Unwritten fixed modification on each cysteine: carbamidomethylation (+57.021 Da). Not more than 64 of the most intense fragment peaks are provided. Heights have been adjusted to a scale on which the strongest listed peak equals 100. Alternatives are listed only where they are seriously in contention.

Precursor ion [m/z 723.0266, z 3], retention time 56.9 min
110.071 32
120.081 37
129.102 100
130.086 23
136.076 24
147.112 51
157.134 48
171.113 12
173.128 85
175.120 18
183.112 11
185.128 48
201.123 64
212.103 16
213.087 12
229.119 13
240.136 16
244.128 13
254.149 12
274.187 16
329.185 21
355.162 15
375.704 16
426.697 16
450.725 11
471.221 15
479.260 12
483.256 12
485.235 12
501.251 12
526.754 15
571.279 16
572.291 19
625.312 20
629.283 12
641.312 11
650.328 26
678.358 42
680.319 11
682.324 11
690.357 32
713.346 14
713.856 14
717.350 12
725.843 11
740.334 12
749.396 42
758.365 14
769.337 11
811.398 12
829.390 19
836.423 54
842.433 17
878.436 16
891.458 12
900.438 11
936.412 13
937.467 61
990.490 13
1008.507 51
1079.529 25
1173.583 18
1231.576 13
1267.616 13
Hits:
1. TVQTAAAN(+0.98)AASTAATSAAQNAFK (98%)
Modified residues: deamidation on N8 | Molecular formula: C90H147N27O35 | Calculated mass: 2166.0553 Da | Precursor error: +1.2 ppm | Order not fixed by the main ion series: T1-V2, T4-N8, S11-T12, A18-Q19, A21-F22
Marked peaks:
y1: 147.112
y3 2+: 183.112
y4: 479.260
y4 2+: 240.136
y6: 678.358
y7: 749.396
y8: 836.423
y9: 937.467
y10: 1008.507
y11: 1079.529
y13: 1267.616
b2: 201.123
b3: 329.185
b8: 758.365
b9: 829.390
b10: 900.438
y1-H2O: 129.102
y1-NH3: 130.086
y10-H2O: 990.490
y13-H2O 2+: 625.312
b5-H2O: 483.256
b9-H2O: 811.398
a2: 173.128
precursor-NH3 3+: 717.350
internal TAA: 244.128
F immonium: 120.081

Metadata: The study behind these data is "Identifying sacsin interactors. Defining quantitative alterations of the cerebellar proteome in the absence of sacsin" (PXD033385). The study covers Homo sapiens and Mus musculus. Sample details: strain: C57BL/6; material: cerebellum; genotype: Sacs knockout; extract: whole tissue lysate (8 M urea); method: Orbitrap Exploris 480. Proteolytic enzyme: trypsin. Note that fragmentation was by HCD.